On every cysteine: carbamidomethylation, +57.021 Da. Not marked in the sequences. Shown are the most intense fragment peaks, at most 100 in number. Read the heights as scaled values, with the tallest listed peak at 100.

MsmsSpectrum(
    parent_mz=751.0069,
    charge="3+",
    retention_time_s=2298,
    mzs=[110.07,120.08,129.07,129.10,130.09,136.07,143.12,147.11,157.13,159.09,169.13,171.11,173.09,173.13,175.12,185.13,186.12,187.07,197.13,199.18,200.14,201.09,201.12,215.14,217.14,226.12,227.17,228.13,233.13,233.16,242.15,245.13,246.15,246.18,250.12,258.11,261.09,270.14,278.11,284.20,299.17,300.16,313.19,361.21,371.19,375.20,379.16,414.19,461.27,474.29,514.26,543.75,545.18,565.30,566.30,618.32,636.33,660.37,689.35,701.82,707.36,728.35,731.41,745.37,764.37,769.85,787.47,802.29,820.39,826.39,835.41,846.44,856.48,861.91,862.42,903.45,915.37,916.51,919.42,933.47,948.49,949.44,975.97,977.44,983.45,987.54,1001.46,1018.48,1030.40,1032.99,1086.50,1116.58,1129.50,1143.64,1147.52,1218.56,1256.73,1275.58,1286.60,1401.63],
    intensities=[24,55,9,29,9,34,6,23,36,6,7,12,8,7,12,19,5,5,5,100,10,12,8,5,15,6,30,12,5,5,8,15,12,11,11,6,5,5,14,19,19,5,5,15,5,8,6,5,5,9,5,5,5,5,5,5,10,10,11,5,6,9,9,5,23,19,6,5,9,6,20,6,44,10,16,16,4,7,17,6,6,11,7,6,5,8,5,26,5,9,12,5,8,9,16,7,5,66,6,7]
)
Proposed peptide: NYTPYEGDESFLAGATDATTK
ID confidence: probable, 90%
PTMs: none
Chemical formula: C98H143N23O38
Theoretical neutral mass: 2249.9964 Da
Error: +1.1 ppm
Backbone bonds with an ion: 7 of 20
Measured neutral mass: 2249.999 Da
Residues whose order the peaks leave open: N1-Y2, P4-F11, A15-T20
Assignments: imm F at 120.08 | y1-H2O at 129.10 | y1-NH3 at 130.09 | imm Y at 136.07 | y1 at 147.11 | a2 at 250.12 | b2-NH3 at 261.09 | b2 at 278.11 | b3 at 379.16 | y7-H2O at 689.35 | y7 at 707.36 | y8 at 764.37 | y9 at 835.41 | y10 at 948.49

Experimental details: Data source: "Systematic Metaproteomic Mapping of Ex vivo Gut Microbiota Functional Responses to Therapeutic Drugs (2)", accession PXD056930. Experimental condition: organism: human gut metagenome; material: feces (ex vivo cultured gut microbiota). The proteins were cleaved with trypsin. Peptides were fragmented with HCD and the spectra were recorded on Orbitrap Exploris 480.